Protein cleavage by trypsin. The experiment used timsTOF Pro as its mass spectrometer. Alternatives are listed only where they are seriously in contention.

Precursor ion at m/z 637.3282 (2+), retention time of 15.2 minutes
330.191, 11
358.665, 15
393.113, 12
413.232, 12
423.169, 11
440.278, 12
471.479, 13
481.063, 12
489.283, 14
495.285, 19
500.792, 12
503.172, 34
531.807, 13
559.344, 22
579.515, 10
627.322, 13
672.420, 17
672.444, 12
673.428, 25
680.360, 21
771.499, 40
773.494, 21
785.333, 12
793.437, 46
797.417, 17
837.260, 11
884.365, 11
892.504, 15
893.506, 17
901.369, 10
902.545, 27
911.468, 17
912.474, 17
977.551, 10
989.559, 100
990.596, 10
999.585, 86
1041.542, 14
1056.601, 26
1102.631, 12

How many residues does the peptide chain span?
11 amino acid residues.

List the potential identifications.
1. [Carbamidomethyl]-C[Carbamidomethyl]GPMVLDALIK (90%)

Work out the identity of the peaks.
{"b4": 503.172, "y5": 559.344, "y6": 672.420, "y7": 771.499, "y8": 902.545, "y9": 999.585, "y10": 1056.601}

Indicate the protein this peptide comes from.
Succinate dehydrogenase [ubiquinone] iron-sulfur subunit, mitochondrial (Sdhb, Q9CQA3), residues 70 to 80.